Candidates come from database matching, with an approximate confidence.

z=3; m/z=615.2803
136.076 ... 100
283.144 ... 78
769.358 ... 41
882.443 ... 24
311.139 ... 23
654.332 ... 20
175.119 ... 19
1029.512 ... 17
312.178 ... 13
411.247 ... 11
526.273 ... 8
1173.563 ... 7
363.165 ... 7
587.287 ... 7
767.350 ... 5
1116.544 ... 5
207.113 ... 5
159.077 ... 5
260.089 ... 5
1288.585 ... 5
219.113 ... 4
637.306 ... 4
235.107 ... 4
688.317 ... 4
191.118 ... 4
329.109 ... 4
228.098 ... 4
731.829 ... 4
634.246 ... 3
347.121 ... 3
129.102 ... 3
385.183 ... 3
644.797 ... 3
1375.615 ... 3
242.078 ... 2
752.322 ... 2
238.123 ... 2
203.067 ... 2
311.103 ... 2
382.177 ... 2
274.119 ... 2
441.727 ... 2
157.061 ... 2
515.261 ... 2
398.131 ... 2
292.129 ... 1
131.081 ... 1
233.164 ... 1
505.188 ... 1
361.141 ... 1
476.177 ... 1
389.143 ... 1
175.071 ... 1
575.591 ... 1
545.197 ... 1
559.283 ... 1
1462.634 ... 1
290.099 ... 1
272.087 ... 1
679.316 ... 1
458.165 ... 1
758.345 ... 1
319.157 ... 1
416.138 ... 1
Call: YFASSDGSFIDQDVHR - very high, 99%
Mods: none; Intensity explained: 91%; Bonds covered: 14 of 15; Measured neutral mass: 1842.819 Da; Residues the ladder does not order: Y1-F2
Annotation:
| m/z | ion |
|---|---|
| 175.119 | y1 |
| 312.178 | y2 |
| 411.247 | y3 |
| 526.273 | y4 |
| 654.332 | y5 |
| 769.358 | y6 |
| 385.183 | y6(2+) |
| 882.443 | y7 |
| 441.727 | y7(2+) |
| 1029.512 | y8 |
| 515.261 | y8(2+) |
| 1116.544 | y9 |
| 1173.563 | y10 |
| 587.287 | y10(2+) |
| 1288.585 | y11 |
| 644.797 | y11(2+) |
| 1375.615 | y12 |
| 688.317 | y12(2+) |
| 731.829 | y13(2+) |
| 767.350 | y14(2+) |
| 311.139 | b2 |
| 382.177 | b3 |
| 637.306 | y5-NH3 |
| 319.157 | y5-NH3(2+) |
| 679.316 | y12-H2O(2+) |
| 758.345 | y14-H2O(2+) |
| 283.144 | a2 |
| 131.081 | int. AS-CO |
| 157.061 | int. SS-H2O |
| 159.077 | int. AS |
| 175.071 | int. SS |
| 191.118 | int. FA-CO |
| 203.067 | int. SD |
| 207.113 | int. SF-CO |
| 219.113 | int. FA |
| 235.107 | int. SF |
| 242.078 | int. SDG-H2O |
| 260.089 | int. SDG |
| 272.087 | int. SSD-H2O |
| 274.119 | int. GSF-H2O |
| 290.099 | int. SSD |
| 292.129 | int. GSF |
| 347.121 | int. SSDG |
| 136.076 | imm Y |

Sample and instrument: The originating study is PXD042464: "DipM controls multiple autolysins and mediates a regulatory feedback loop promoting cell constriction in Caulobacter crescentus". Sample organism: Caulobacter vibrioides. Conditions of this sample: strain: NA1000 derivative; material: cells; extract: anti-FLAG co-immunoprecipitation after formaldehyde crosslinking. Cleavage enzyme: trypsin. The instrument in this experiment was Q Exactive Plus; ions were fragmented by HCD.